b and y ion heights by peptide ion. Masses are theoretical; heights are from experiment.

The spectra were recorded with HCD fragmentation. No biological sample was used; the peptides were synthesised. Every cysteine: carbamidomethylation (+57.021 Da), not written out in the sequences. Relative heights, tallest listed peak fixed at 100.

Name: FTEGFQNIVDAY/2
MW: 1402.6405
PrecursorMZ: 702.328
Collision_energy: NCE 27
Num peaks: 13
182.081 100 y1
249.123 4 b2
253.118 42 y2
368.145 16 y3
435.187 4 b4
467.214 7 y4
582.256 10 b5
710.314 13 b6
824.357 36 b7
937.441 41 b8
1036.510 8 b9
1151.537 20 b10
1222.574 9 b11

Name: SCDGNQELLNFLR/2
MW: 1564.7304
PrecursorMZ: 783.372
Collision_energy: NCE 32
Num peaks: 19
175.119 39 y1
248.070 50 b2
288.203 26 y2
363.097 21 b3
420.118 9 b4
435.271 40 y3
534.161 13 b5
549.314 91 y4
662.220 9 b6
662.398 91 y5
775.482 92 y6
791.262 6 b7
904.346 4 b8
904.525 100 y7
1032.584 64 y8
1146.627 24 y9
1203.648 53 y10
1318.675 77 y11
1478.706 2 y12

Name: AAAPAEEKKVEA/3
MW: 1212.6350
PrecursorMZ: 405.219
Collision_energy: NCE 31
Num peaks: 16
143.081 50 b2
214.119 4 b3
219.098 3 y2
318.166 2 y3
352.203 2 y6++
416.724 4 y7++
446.261 11 y4
452.243 15 y8++
500.769 100 y9++
536.288 16 y10++
571.806 2 y11++
574.356 10 y5
703.398 11 y6
832.441 17 y7
903.478 28 y8
1000.531 5 y9

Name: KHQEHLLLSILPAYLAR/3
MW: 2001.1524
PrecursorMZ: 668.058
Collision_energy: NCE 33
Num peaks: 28
175.119 5 y1
266.161 2 b2
330.664 3 b5++
345.700 16 y6++
359.240 2 y3
387.206 17 b6++
402.242 3 y7++
443.748 24 b7++
500.290 14 b8++
522.303 7 y4
543.806 24 b9++
593.341 9 y5
600.348 9 b10++
656.890 4 b11++
660.321 5 b5
690.393 100 y6
773.405 7 b6
803.477 21 y7
886.489 6 b7
916.561 7 y8
937.536 1 y16++
999.573 3 b8
1003.594 19 y9
1086.605 4 b9
1116.678 10 y10
1199.690 3 b10
1229.762 3 y11
1312.774 2 b11

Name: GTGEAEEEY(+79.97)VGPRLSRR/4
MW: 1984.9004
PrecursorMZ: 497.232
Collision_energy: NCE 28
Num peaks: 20
159.076 67 b2
175.119 12 y1
266.172 2 y4++
281.175 7 y7+++
314.198 9 y8+++
345.140 6 b4
392.749 11 y6++
395.208 10 y9+++
421.259 49 y7++
438.222 10 y10+++
470.794 37 y8++
481.236 14 y11+++
524.251 12 y12+++
547.930 51 y13+++
592.308 49 y9++
609.951 17 y15+++
656.830 81 y10++
721.351 100 y11++
785.872 51 y12++
821.391 76 y13++

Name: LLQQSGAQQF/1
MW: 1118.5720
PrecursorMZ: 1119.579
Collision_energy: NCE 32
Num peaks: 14
166.086 30 y1
227.175 43 b2
294.145 62 y2
355.234 100 b3
422.203 36 y3
483.293 66 b4
550.262 20 y5
570.325 71 b5
627.346 27 b6
637.294 38 y6
698.383 79 b7
765.353 23 y7
826.442 45 b8
954.500 16 b9

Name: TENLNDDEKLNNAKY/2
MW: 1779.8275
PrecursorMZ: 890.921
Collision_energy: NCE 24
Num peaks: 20
231.098 38 b2
310.176 62 y2
345.140 62 b3
381.213 25 y3
458.225 25 b4
495.256 12 y4
609.299 38 y5
718.854 25 y12++
722.383 25 y6
736.337 25 b13++
775.876 100 y13++
800.384 62 b14++
802.321 12 b7
850.478 12 y7
979.521 25 y8
1094.548 12 y9
1172.543 12 b10
1209.575 25 y10
1323.618 38 y11
1471.666 25 b13

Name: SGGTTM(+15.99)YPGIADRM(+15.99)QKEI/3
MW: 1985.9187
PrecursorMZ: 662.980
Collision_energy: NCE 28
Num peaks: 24
132.102 2 y1
145.061 18 b2
202.082 18 b3
261.145 3 y2
303.130 17 b4
389.239 4 y3
404.178 4 b5
410.721 5 y6++
503.753 5 y8++
551.213 4 b6
588.806 8 y10++
637.332 100 y11++
714.276 2 b7
718.864 72 y12++
792.381 56 y13++
820.435 4 y6
842.905 66 y14++
893.429 11 y15++
921.940 13 y16++
935.461 4 y7
950.451 4 y17++
1006.499 6 y8
1176.604 2 y10
1273.657 11 y11

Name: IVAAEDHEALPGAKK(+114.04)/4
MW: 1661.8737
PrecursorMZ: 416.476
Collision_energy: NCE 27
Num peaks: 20
213.160 31 b2
284.197 3 b3
307.685 100 y5++
364.227 2 y6++
389.251 10 y2
433.206 3 b8++
460.288 17 y3
468.249 10 b14+++
468.725 5 b9++
517.309 40 y4
532.796 3 y9++
590.309 2 y10++
614.362 93 y5
654.831 7 y11++
690.349 21 y12++
725.868 19 y13++
798.483 3 y7
927.526 2 y8
936.442 10 b9
1049.526 1 b10

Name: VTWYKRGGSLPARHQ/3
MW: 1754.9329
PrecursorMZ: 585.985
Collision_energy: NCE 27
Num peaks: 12
147.076 24 y1
201.123 24 b2
304.667 29 y5++
474.756 6 b8++
511.274 6 y4
539.797 6 y10++
574.814 18 b10++
603.844 24 y11++
608.326 59 y5
685.376 59 y12++
778.416 100 y13++
828.940 35 y14++